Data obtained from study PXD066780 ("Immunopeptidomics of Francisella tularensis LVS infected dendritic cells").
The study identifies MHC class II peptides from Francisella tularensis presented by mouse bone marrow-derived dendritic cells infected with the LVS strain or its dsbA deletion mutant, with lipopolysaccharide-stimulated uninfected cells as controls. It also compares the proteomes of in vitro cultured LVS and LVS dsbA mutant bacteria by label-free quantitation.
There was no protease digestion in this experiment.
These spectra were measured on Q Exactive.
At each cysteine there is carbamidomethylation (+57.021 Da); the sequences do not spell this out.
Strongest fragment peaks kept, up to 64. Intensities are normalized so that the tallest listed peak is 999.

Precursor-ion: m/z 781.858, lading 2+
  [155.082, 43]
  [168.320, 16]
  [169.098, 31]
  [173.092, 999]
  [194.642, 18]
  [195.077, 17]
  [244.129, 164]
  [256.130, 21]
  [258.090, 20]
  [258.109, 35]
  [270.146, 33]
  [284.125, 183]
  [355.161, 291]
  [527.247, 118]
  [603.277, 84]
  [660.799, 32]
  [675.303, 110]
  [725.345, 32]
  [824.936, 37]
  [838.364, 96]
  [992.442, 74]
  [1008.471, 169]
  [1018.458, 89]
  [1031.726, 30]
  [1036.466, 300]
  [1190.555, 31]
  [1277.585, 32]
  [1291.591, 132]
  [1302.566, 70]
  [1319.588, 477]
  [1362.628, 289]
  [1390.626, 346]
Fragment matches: 173.092 [y2], 244.129 [y3], 527.247 [y6], 725.345 [y8], 675.303 [b5], 838.364 [b6], 1036.466 [b8], 1190.555 [b10], 1319.588 [b11], 1390.626 [b12], 155.082 [y2-H2O], 355.161 [y4-H2O], 195.077 [b2-NH3], 1018.458 [b8-H2O], 1302.566 [b11-NH3], 1008.471 [a8], 1291.591 [a11], 1362.628 [a12], 169.098 [int(AP)], 256.130 [int(TPG)], 258.090 [int(PC)], 258.109 [int(GEA)], 284.125 [int(PGE)]
Candidates, best first:
1) NPCFRYPTPGEAPG (confidence 90%)
Modified residues: only the fixed ones
Formula: C69H99N19O21S
Monoisotopic mass: 1561.6984 Da
Matched intensity: 92%
Backbone bonds with an ion: 6 of 13
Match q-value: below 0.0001
Organism: Mus musculus
Measured neutral mass: 1561.701 Da
Order not shown by the fragments: N1-R5, P7-T8, P9-G10, P13-G14